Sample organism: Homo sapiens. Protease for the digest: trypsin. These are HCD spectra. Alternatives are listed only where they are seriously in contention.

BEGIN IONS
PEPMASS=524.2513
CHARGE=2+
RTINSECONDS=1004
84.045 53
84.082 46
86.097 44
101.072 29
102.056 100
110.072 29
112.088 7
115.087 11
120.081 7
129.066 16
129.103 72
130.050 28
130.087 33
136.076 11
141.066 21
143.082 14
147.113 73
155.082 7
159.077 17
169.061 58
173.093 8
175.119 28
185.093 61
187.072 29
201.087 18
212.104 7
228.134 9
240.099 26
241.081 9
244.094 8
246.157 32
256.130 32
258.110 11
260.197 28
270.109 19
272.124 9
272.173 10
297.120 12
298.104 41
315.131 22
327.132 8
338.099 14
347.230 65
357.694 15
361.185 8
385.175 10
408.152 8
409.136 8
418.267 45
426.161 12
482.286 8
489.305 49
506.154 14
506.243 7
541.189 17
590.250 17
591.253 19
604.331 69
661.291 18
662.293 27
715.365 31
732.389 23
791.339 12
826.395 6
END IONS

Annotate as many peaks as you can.
147.113 -> y1, 260.197 -> y2, 347.230 -> y3, 418.267 -> y4, 489.305 -> y5, 604.331 -> y6, 732.389 -> y7, 187.072 -> b2, 129.103 -> y1-H2O, 130.087 -> y1-NH3, 715.365 -> y7-NH3, 357.694 -> y7-H2O^2, 169.061 -> b2-H2O, 298.104 -> b3-H2O, 426.161 -> b4-H2O, 541.189 -> b5-H2O, 102.056 -> a1, 159.077 -> a2, 115.087 -> internal AA-CO, 143.082 -> internal AA, 240.099 -> internal EQ-H2O, 244.094 -> internal QD, 258.110 -> internal EQ, 297.120 -> internal GEQ-H2O, 315.131 -> internal GEQ, 84.045 -> Imm-E-H2O, 84.082 -> Imm-K-NH3, 86.097 -> Imm-L/I, 101.072 -> Imm-Q

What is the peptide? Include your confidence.
1. EGEQDAASLK, very high, 99%

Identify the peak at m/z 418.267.
The signal at m/z 418.267 corresponds to y4, namely the last 4 residues (ASLK), charge 1+.

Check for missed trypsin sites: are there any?
It has none.

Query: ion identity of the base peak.
Assignment for m/z 102.056: a1, i.e. the first residue (E), charge 1+, minus CO.

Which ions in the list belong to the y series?
y1, y2, y3, y4, y5, y6 and y7.